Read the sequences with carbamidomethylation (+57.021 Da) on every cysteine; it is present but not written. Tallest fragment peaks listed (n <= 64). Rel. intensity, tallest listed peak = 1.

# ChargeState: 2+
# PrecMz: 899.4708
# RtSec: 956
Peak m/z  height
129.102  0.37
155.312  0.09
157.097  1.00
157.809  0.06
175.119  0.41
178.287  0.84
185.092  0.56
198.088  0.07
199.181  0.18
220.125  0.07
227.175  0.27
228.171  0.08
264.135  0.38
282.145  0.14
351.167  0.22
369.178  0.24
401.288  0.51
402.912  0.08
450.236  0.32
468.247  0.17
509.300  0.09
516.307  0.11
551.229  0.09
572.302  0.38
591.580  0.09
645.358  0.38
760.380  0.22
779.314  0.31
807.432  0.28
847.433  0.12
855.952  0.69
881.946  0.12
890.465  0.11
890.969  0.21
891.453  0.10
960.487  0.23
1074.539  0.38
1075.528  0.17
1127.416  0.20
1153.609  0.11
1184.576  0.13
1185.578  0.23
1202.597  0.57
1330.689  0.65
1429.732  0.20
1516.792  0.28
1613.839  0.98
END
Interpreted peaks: y1 +R = 175.119; y3 +LI = 401.288; y4 +D = 516.307; y5 +E = 645.358; y6 +D = 760.380; y8 +SL = 960.487; y9 +N = 1074.539; y10 +Q = 1202.597; y11 +K = 1330.689; y13 +SV = 1516.792; y14 +P = 1613.839; y14++ = 807.432; y15++ +P = 855.952; b2 +SP = 185.092; b3 +P = 282.145; b4 +S = 369.178; b5 +V = 468.247; y10-H2O = 1184.576; y10-NH3 = 1185.578; y15-NH3++ = 847.433; b3-H2O = 264.135; b4-H2O = 351.167; b5-H2O = 450.236; a2 = 157.097; precursor-H2O++ = 890.465; precursor-NH3++ = 890.969; LI-CO internal = 199.181; LI internal = 227.175; VK internal = 228.171
First choice: SPPSVKQNSLDEDLIR - 99%
Modified residues: none | Precursor error: +0.1 ppm | Share of listed intensity explained: 74% | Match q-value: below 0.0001 | Protein: Ubiquitin-like modifier-activating enzyme 1 (Uba1, Q02053)

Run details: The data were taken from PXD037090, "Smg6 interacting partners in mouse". The material is from Mus musculus. Adult mouse testis lysate in nondenaturing buffer; IP with anti-SMG6, anti-SMG7 or rabbit IgG on Dynabeads Protein G; washed; nanoLC (C18, 30 min gradient) Orbitrap MS with HCD data-dependent acquisition. The sample: material: chromatoid body from testis; genotype: Smg6 germ-cell conditional knockout (Ngn3-Cre); extract: DDX4 immunoprecipitation (chromatoid body isolation). The enzyme used for digestion was trypsin. For these measurements the instrument was LTQ Orbitrap Elite and fragmentation was done by HCD.